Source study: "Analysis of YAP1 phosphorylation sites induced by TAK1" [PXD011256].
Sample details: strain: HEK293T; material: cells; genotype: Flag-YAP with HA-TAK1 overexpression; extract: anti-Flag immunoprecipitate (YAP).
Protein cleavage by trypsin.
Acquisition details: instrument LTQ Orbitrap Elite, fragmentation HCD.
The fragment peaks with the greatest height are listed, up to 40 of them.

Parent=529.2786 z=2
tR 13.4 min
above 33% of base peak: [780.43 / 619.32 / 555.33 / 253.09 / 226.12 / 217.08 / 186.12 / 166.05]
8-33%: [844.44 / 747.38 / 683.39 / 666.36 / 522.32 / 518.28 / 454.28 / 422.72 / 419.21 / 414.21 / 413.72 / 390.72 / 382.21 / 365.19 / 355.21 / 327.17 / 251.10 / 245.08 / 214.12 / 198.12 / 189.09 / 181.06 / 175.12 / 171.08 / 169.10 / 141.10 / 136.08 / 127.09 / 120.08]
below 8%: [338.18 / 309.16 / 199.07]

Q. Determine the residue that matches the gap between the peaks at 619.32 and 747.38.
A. The interval measures 128.06 and matches glutamine (Q), residue mass 128.06.

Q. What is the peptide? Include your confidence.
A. NVPQTVPM[+15.9949]R
Match probability: 98%

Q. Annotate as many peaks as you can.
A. 175.12: y(1), 186.12: a(2), 214.12: b(2), 309.16: PQT-H2O internal, 327.17: PQT internal, 355.21: y(3)-CH4SO, 365.19: y(6)-H2O 2+, 390.72: y(7)-CH4SO 2+, 413.72: y(7)-H2O 2+, 414.21: y(7)-NH3 2+, 419.21: y(3), 422.72: y(7) 2+, 454.28: y(4)-CH4SO, 518.28: y(4), 555.33: y(5)-CH4SO, 619.32: y(5), 683.39: y(6)-CH4SO, 747.38: y(6), 780.43: y(7)-CH4SO, 844.44: y(7)

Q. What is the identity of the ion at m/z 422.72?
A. m/z 422.72 is due to y(7) 2+, that is, the last 7 residues (PQTVPMR), charge 2+.